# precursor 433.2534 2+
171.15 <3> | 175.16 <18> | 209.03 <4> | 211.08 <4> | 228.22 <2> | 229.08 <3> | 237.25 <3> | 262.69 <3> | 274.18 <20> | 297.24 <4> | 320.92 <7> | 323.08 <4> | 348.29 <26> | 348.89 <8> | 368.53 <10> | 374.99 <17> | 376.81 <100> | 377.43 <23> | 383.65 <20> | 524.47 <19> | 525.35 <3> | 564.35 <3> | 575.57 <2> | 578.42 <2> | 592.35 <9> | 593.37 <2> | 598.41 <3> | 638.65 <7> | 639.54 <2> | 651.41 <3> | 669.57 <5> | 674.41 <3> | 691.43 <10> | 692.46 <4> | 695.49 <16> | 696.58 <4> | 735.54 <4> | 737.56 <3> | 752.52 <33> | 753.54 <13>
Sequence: IGGNLHVR (prob. 99%)
Formula: C37H64N14O10; Monoisotopic mass: 864.4930 Da; Matched intensity: 69%; Cleavages seen: 6 of 7; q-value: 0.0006; Protein match: Protein-arginine kinase activator protein (mcsA, P37569); Protein positions: 132-139; Protein's organism: Bacillus subtilis
What each peak is: 171.15 b2 | 175.16 y1 | 228.22 b3 | 262.69 y4 2+ | 274.18 y2 | 348.29 y6 2+ | 376.81 y7 2+ | 524.47 y4 | 525.35 y4 M+1 | 564.35 a6 | 592.35 b6 | 593.37 b6 M+1 | 674.41 b7-NH3 | 691.43 b7 | 692.46 b7 M+1 | 695.49 y6 | 696.58 y6 M+1 | 735.54 y7-NH3 | 752.52 y7 | 753.54 y7 M+1

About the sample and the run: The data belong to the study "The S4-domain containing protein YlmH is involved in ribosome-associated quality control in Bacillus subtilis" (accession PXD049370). Taxon: Bacillus subtilis subsp. subtilis str. 168. Sample details: strain: 168; material: cells; medium: LB; extract: anti-FLAG affinity pull-down, in-gel tryptic digest. Peptides were produced with trypsin as the protease. Instrument of acquisition: Q Exactive Plus. The fragment scans are low resolution (about ±0.5 m/z).